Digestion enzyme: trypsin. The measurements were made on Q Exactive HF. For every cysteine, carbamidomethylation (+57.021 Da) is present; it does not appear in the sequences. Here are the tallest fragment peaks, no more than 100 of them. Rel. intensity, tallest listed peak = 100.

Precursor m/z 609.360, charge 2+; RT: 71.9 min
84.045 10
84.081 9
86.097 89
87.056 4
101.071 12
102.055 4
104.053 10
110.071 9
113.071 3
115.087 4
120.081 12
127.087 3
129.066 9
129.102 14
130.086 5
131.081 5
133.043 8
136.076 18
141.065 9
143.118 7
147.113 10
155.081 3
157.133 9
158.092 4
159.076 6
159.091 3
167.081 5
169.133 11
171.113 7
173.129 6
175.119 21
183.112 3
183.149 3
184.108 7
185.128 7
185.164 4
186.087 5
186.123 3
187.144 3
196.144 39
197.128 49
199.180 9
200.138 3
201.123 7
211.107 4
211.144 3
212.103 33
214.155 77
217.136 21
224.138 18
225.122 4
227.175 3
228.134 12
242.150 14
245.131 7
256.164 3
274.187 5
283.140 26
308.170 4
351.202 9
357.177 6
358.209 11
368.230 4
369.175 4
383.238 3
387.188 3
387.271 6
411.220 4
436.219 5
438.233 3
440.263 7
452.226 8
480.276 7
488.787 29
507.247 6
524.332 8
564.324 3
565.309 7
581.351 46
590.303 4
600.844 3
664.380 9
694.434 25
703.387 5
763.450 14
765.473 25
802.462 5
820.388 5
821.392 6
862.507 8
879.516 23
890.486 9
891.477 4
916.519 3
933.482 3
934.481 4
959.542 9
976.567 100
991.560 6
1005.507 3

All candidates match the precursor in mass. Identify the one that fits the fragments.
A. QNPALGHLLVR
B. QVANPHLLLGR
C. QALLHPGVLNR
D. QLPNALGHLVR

Pick D, QLPNALGHLVR.

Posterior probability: 99%
Annotation: 175.119 -> y1 +R | 274.187 -> y2 +V | 387.271 -> y3 +L | 524.332 -> y4 +H | 581.351 -> y5 +G | 694.434 -> y6 +L | 765.473 -> y7 +A | 383.238 -> y7++ | 879.516 -> y8 +N | 440.263 -> y8++ | 976.567 -> y9 +P | 488.787 -> y9++ | 242.150 -> b2 +QL | 158.092 -> y1-NH3 | 564.324 -> y5-NH3 | 959.542 -> y9-NH3 | 480.276 -> y9-NH3++ | 224.138 -> b2-H2O | 225.122 -> b2-NH3 | 436.219 -> b4-NH3 | 101.071 -> a1 | 214.155 -> a2 | 600.844 -> p-NH3++ | 143.118 -> int LG-CO | 157.133 -> int AL-CO | 171.113 -> int LG | 183.149 -> int LP-CO | 184.108 -> int PN-CO | 185.128 -> int AL | 186.087 -> int NA | 211.144 -> int LP | 212.103 -> int PN | 283.140 -> int PNA | 308.170 -> int LGH | 590.303 -> int PNALGH | 84.045 -> immonium Q-NH3 | 86.097 -> immonium L/I | 87.056 -> immonium N | 110.071 -> immonium H